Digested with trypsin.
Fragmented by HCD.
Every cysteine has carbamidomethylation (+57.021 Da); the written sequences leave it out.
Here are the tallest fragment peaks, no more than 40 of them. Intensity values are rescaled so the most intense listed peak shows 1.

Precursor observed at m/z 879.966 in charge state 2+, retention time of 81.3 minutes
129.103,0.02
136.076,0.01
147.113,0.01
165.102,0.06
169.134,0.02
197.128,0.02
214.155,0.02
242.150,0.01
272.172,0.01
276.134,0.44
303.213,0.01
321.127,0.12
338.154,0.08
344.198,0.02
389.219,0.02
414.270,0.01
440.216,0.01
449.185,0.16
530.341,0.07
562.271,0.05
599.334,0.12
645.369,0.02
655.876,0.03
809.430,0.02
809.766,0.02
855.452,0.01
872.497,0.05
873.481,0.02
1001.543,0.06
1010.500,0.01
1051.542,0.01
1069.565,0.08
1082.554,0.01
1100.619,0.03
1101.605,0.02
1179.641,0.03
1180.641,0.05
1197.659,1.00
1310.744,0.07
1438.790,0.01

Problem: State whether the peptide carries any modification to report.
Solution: Yes, it has acetylation on the N-terminus.

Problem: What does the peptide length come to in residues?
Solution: 14 amino acid residues.

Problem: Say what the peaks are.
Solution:
147.113,y1
303.213,y2
530.341,y4
645.369,y5
872.497,y7
1001.543,y8
1197.659,y10
599.334,y10²⁺
1310.744,y11
655.876,y11²⁺
321.127,b2
449.185,b3
562.271,b4
129.103,y1-H2O
1179.641,y10-H2O
1180.641,y10-NH3
169.134,PV-CO internal
197.128,PV internal
214.155,QI-CO internal
242.150,QI internal
276.134,FQ internal
389.219,FQI internal
440.216,PVEN internal

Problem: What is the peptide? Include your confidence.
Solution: (ac)-MFQIPVENLDNIRK
How sure: 99%

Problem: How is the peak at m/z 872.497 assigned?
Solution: That's y7 at m/z 872.497, in other words the last 7 residues (NLDNIRK), charge 1+.

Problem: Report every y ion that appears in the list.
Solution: y1, y2, y4, y5, y7, y8, y10 and y11.

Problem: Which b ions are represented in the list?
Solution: b2, b3 and b4.